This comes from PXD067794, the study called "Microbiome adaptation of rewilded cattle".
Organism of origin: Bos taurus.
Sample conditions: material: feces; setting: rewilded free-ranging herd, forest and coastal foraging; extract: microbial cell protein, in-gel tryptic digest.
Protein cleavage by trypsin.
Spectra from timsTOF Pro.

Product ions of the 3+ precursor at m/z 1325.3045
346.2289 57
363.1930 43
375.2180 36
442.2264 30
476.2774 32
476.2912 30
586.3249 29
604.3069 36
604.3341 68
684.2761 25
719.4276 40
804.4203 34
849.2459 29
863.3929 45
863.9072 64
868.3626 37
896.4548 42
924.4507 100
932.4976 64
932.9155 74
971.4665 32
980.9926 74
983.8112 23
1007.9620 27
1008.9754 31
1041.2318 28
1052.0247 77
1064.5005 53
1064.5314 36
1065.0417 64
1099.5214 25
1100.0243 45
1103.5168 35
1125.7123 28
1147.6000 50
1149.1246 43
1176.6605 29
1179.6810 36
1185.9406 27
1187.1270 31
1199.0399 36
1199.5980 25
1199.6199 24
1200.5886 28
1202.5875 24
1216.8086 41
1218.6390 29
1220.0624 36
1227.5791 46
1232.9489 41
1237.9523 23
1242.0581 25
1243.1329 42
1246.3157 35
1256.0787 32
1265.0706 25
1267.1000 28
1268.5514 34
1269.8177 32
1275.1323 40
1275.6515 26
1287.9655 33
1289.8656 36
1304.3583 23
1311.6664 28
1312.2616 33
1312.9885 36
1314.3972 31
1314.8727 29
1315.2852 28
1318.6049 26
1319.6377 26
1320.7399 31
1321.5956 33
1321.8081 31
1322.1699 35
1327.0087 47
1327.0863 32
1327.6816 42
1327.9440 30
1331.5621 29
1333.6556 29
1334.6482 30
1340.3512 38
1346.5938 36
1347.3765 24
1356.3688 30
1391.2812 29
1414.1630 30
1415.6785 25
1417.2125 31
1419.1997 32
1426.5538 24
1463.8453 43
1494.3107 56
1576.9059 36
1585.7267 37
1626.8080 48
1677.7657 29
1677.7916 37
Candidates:
  YIYASDEGQNNGLIDAFAALASENIDASQQSLQLESK: 90%
Error: +1.3 ppm
From protein: Calcium-activated chloride channel regulator 1 (CLCA4, Q3SYU0)
Observed mass: 3972.892 Da
Ion assignments: 924.45 = y17^2; 1052.02 = y20^2; 980.99 = y18^2; 604.33 = y5; 932.50 = y8; 1147.60 = y10; 363.19 = y3; 1275.13 = y24^2; 476.28 = y4; 1417.21 = y27^2; 1334.65 = y12 13C; 586.32 = y5-H2O; 1218.64 = y11; 1333.66 = y12; 1319.64 = parent-NH3^3